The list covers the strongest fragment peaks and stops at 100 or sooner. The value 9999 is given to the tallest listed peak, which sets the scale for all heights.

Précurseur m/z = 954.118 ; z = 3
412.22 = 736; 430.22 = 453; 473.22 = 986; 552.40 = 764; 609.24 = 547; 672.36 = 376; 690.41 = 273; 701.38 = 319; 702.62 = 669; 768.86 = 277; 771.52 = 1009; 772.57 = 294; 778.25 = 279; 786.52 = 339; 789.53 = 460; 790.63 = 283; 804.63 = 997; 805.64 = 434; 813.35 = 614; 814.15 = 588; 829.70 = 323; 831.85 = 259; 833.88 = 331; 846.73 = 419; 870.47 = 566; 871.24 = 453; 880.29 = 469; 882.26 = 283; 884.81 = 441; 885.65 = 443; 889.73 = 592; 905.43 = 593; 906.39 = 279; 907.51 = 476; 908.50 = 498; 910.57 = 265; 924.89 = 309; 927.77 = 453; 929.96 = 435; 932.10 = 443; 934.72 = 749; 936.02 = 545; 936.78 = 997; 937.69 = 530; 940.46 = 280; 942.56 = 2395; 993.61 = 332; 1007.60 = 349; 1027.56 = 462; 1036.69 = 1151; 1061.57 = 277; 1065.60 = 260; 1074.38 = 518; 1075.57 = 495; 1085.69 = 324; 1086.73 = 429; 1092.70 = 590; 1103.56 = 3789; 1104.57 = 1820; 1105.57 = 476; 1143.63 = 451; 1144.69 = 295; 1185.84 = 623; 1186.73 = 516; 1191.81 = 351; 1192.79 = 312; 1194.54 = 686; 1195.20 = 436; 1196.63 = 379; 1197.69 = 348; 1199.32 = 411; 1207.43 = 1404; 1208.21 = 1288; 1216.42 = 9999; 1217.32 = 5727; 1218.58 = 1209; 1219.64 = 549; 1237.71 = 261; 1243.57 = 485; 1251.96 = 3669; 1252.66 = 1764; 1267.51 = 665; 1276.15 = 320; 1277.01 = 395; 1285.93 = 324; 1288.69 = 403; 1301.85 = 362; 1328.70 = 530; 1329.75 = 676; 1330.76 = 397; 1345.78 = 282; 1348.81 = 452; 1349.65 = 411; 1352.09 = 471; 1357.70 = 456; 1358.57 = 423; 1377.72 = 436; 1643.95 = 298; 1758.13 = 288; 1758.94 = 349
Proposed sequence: SATVAPYVGFVYSETANPTGM(ox)EVYYK
Certainty: near certain, 99%
Mods: oxidation on M21 | Molecular formula: C131H190N28O42S | Monoisotopic mass: 2859.3313 Da | Bond coverage: 11 of 25 | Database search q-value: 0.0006 | Residues the ladder does not order: S1-V4, P6-Y7, G9-F10, Y12-T15, A16-N17, P18-T19, G20-M21, E22-V23, Y24-K26
What each peak is: {"1216.42": "y_21++", "1103.56": "y_9", "1251.96": "y_22++", "1104.57": "y_9 isotope", "1207.43": "y_21-H2O++ or y_21-NH3++", "1036.69": "y_18++", "771.52": "b_8-H2O", "473.22": "y_3", "412.22": "b_5-H2O", "905.43": "y_7", "1092.70": "b_11", "789.53": "b_8", "430.22": "b_5", "1288.69": "y_11", "993.61": "b_10", "701.38": "y_5", "772.57": "b_8-H2O isotope", "790.63": "b_8 isotope", "906.39": "y_7 isotope", "690.41": "b_7"}

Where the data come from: Recorded for this sample: run type: fraction series; organism: Methanosaeta and Candidatus Velamenicoccus archaeovorus (enrichment culture); material: cells; medium: methanogenic medium with limonene as carbon source; fraction: gel slice 02. Proteolytic enzyme: trypsin. These are CID spectra acquired on LTQ Orbitrap Velos. Fragment m/z values are accurate only to about 0.5.